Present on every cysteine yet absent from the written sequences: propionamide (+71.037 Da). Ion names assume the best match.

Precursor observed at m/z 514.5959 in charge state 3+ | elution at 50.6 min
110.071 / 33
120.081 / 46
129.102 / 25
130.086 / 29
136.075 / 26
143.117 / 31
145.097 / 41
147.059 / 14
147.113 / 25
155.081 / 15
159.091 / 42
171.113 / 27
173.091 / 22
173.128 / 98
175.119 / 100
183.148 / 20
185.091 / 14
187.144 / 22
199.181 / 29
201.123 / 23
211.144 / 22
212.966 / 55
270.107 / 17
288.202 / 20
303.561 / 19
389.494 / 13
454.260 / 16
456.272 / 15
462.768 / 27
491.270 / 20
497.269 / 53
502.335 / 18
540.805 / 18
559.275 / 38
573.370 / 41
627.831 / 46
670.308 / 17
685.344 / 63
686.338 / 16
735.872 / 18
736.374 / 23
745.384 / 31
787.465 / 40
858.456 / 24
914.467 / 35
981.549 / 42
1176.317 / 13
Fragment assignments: y1+ 175.119, y2+ 288.202, y4+ 502.335, y5+ 573.370, y7+ 787.465, y8++ 462.768, y9+ 981.549, y9++ 491.270, y10++ 540.805, y11++ 627.831, y12++ 685.344, y13++ 735.872, b2+ 173.091, y8-NH3++ 454.260, b2-H2O+ 155.081, b3-H2O+ 270.107, a2+ 145.097, int. VA-CO 143.117, int. VA 171.113, imm(H) 110.071, y13++ 13C 736.374
Top hit: ATDCVGHDVATLLR [0.99]
PTMs: only the fixed ones
Molecular formula: C64H108N20O22S
Mass error: -0.6 ppm
Intensity explained: 47%
Source protein: hexokinase (HK1, A0A3Q1M0F0)
Protein's organism: Bos taurus
Measured neutral mass: 1540.766 Da
Residues whose order the peaks leave open: D8-V9, T11-L12

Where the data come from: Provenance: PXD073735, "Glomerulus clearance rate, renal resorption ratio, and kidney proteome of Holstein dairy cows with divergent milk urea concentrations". The sample was sourced from Bos taurus. The sample: strain: German Holstein; material: kidney cortex and medulla; medium: total mixed ration, 15% crude protein. Digestion of the proteins employed trypsin. Analysis was carried out on Q Exactive HF.